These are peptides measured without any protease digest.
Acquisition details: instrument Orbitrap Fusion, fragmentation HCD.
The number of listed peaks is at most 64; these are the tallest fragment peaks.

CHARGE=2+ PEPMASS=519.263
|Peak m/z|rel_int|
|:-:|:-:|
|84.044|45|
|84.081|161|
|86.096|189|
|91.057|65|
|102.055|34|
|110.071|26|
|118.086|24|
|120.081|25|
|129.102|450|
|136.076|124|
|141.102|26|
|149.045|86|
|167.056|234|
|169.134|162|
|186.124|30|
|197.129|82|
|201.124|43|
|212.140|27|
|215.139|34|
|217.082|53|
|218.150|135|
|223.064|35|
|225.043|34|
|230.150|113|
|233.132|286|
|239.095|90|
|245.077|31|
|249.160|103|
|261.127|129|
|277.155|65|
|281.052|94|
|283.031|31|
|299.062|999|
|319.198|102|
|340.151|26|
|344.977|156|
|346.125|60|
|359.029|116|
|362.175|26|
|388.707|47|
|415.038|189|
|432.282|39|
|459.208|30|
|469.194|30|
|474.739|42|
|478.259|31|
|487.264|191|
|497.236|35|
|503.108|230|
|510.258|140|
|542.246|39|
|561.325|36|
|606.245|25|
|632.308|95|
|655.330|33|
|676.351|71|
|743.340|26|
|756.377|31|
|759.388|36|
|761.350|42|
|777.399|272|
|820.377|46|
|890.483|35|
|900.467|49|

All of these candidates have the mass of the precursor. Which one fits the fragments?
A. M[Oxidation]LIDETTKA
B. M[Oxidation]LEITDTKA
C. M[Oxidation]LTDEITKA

M[Oxidation]LTDEITKA, listed as C. The counts of b and y ions that match are 7 for A, 7 for B and 12 for C.

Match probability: 0.99
Fragment matches:
84.044  Imm-E-H2O
84.081  Imm-K-NH3
86.096  Imm-L/I
102.055  Imm-E
197.129  b2-CH4SO+
201.124  y2-NH3+
218.150  y2+
233.132  a2+
261.127  b2+
319.198  y3+
346.125  TDE internal
362.175  b3+
432.282  y4+
459.208  LTDE internal
474.739  b8++
487.264  p-CH4SO++
510.258  p-H2O++
542.246  b5-CH4SO+
561.325  y5+
606.245  b5+
655.330  b6-CH4SO+
676.351  y6+
756.377  b7-CH4SO+
759.388  y7-H2O+
777.399  y7+
820.377  b7+
890.483  y8+